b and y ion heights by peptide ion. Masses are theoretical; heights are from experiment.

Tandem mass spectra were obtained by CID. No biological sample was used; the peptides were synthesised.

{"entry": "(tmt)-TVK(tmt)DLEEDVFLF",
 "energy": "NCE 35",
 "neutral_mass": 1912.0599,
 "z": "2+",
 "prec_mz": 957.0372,
 "peaks": {"572.85": [4, "b6++"],"637.37": [4, "b7++"],"694.89": [59, "b8++"],"744.42": [56, "b9++"],"817.96": [100, "b10++"],"874.50": [67, "b11++"],"902.57": [9, "b4"],"1011.50": [1, "y8"],"1144.70": [1, "b6"],"1273.74": [1, "b7"],"1388.77": [2, "b8"],"1487.84": [3, "b9"],"1634.90": [1, "b10"]}}

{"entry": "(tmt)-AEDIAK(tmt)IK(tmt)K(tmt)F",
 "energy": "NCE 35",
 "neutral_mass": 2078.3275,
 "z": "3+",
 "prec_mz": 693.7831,
 "peaks": {"301.21": [4, "b1"],"430.25": [6, "b2"],"440.80": [1, "y3++"],"497.35": [2, "y4++"],"523.34": [6, "y2"],"543.83": [13, "b6++"],"545.28": [51, "b3"],"600.37": [7, "b7++"],"658.36": [4, "b4"],"675.98": [11, "y5++"],"711.49": [9, "y6++"],"729.40": [4, "b5"],"768.04": [100, "y7++"],"779.00": [9, "b8++"],"825.55": [12, "y8++"],"880.60": [14, "y3"],"890.07": [18, "y9++"],"993.69": [6, "y4"],"1086.66": [3, "b6"],"1199.74": [2, "b7"]}}

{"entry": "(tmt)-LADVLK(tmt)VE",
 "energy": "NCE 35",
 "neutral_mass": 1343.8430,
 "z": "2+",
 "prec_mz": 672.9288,
 "peaks": {"343.25": [21, "b1"],"414.29": [17, "b2"],"501.81": [2, "y7++"],"529.32": [100, "b3"],"549.87": [87, "b6++"],"599.40": [95, "b7++"],"604.39": [21, "y3"],"628.39": [22, "b4"],"717.47": [23, "y4"],"741.47": [15, "b5"],"816.54": [86, "y5"],"931.57": [23, "y6"],"1002.60": [37, "y7"],"1098.73": [1, "b6"]}}

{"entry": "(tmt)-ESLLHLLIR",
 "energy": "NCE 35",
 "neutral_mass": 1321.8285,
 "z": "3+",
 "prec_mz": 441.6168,
 "peaks": {"175.12": [6, "y1"],"288.20": [8, "y2"],"326.22": [69, "y5++"],"359.21": [2, "b1"],"382.76": [8, "y6++"],"401.29": [52, "y3"],"405.24": [100, "b5++"],"446.24": [2, "b2"],"461.78": [26, "b6++"],"482.82": [2, "y8++"],"514.37": [87, "y4"],"518.32": [10, "b7++"],"559.33": [29, "b3"],"574.87": [6, "b8++"],"651.43": [21, "y5"],"672.41": [72, "b4"],"764.51": [1, "y6"],"809.47": [1, "b5"]}}

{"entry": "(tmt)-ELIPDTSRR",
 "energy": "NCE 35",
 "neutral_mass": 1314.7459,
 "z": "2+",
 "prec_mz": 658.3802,
 "peaks": {"331.22": [4, "y2"],"359.21": [13, "b1"],"366.19": [4, "y6++"],"418.25": [1, "y3"],"422.74": [1, "y7++"],"472.30": [24, "b2"],"479.28": [5, "y8++"],"519.30": [50, "y4"],"571.32": [31, "b8++"],"585.38": [61, "b3"],"634.33": [9, "y5"],"682.43": [2, "b4"],"731.38": [20, "y6"],"797.46": [100, "b5"],"844.46": [3, "y7"],"898.51": [3, "b6"],"957.55": [7, "y8"],"985.54": [1, "b7"],"1141.64": [67, "b8"]}}

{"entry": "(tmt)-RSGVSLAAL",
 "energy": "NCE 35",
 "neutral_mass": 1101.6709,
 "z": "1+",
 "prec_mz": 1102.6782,
 "peaks": {"386.27": [15, "b1"],"387.26": [3, "y4"],"473.30": [3, "b2"],"530.32": [3, "b3"],"629.39": [10, "b4"],"630.38": [8, "y7"],"716.43": [9, "b5"],"717.41": [5, "y8"],"829.51": [19, "b6"],"900.55": [34, "b7"],"971.58": [100, "b8"]}}

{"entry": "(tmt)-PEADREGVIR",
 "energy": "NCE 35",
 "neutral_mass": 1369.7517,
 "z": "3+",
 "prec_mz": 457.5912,
 "peaks": {"175.12": [23, "y1"],"288.20": [7, "y2"],"327.22": [2, "b1"],"365.22": [100, "y6++"],"387.27": [5, "y3"],"399.72": [14, "b5++"],"422.74": [3, "y7++"],"444.29": [34, "y4"],"464.24": [3, "b6++"],"492.75": [12, "b7++"],"522.78": [3, "y9++"],"527.30": [17, "b3"],"542.29": [61, "b8++"],"573.34": [27, "y5"],"598.83": [90, "b9++"],"642.33": [59, "b4"],"729.44": [1, "y6"],"1083.56": [3, "b8"]}}

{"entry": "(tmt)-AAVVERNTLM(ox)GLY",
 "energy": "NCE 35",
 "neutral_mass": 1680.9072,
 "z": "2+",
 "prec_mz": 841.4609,
 "peaks": {"372.24": [8, "b2"],"471.31": [8, "b3"],"570.38": [8, "b4"],"592.35": [8, "b9++"],"665.87": [25, "b10++"],"694.38": [33, "b11++"],"699.42": [17, "b5"],"750.92": [100, "b12++"],"1211.61": [8, "y10"]}}

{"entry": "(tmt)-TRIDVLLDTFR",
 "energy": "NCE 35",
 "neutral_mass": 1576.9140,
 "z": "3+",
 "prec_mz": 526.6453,
 "peaks": {"175.12": [4, "y1"],"244.16": [5, "b2++"],"358.22": [100, "b4++"],"407.75": [8, "b5++"],"423.24": [40, "y3"],"464.29": [6, "b6++"],"538.26": [6, "y4"],"578.35": [64, "b8++"],"628.87": [8, "b9++"],"651.35": [9, "y5"],"702.41": [8, "b10++"],"764.43": [7, "y6"],"863.50": [24, "y7"]}}

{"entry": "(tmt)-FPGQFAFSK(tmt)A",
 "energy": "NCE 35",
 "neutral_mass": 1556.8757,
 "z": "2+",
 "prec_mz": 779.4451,
 "peaks": {"376.73": [2, "y5++"],"377.24": [36, "b1"],"447.31": [5, "y2"],"474.29": [2, "b2"],"531.31": [4, "b3"],"534.34": [12, "y3"],"542.80": [2, "y8++"],"591.33": [6, "y9++"],"659.37": [9, "b4"],"681.41": [20, "y4"],"734.92": [18, "b9++"],"752.45": [42, "y5"],"806.44": [6, "b5"],"877.48": [5, "b6"],"899.52": [14, "y6"],"1024.55": [7, "b7"],"1027.58": [5, "y7"],"1084.60": [5, "y8"],"1111.58": [4, "b8"],"1181.65": [100, "y9"]}}

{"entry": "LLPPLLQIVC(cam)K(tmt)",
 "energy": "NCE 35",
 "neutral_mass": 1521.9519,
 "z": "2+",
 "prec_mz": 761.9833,
 "peaks": {"376.28": [4, "y1"],"534.36": [1, "b5"],"536.31": [3, "y2"],"635.37": [3, "y3"],"647.45": [3, "b6"],"648.90": [100, "y9++"],"705.44": [2, "y10++"],"876.52": [2, "y5"],"888.59": [2, "b8"],"987.66": [3, "b9"],"989.60": [1, "y6"],"1147.69": [1, "b10"],"1199.74": [1, "y8"],"1296.79": [1, "y9"]}}